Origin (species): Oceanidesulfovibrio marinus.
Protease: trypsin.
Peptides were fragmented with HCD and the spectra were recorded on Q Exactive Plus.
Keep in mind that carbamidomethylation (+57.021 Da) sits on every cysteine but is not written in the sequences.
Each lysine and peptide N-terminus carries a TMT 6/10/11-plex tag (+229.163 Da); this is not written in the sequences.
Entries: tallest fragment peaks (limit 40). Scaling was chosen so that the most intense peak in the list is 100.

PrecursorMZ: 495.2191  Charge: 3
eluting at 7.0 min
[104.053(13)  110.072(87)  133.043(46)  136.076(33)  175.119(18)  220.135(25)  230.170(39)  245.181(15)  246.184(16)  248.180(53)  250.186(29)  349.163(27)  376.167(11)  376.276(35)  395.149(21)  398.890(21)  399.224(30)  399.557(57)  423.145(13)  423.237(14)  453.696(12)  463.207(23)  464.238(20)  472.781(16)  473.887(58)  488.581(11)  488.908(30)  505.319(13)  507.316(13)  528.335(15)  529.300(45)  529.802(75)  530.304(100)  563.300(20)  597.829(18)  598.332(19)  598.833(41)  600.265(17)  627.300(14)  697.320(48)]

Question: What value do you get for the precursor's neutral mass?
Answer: It comes to 1482.635 Da, via (m/z − 1.00728) × 3.

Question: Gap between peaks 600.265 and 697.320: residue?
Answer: The interval measures 97.055 and matches proline (P), residue mass 97.053.

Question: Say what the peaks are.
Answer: y1 at 175.119; y3 at 463.207; y4 at 600.265; y5 at 697.320; y5 2+ at 349.163; b2 at 464.238; b3 at 627.300; b3-CH4SO at 563.300; prec-CH4SO 3+ at 473.887; int CPH at 395.149; immonium M at 104.053; immonium H at 110.072; immonium C(cam) at 133.043; immonium Y at 136.076; tag ion at 230.170

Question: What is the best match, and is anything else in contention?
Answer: SM[Oxidation]YCPHCQR 99%

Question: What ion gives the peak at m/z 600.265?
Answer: Peak m/z 600.265 -> y4: the last 4 residues (HCQR), charge 1+.

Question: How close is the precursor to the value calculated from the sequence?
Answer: Referenced to the computed m/z of 495.2196, the error is -1.0 ppm.

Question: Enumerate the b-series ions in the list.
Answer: b2 and b3.

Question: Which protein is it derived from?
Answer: TlpA family protein disulfide reductase (DQK91_14320, A0A6P1ZEX2), residues 86 to 94.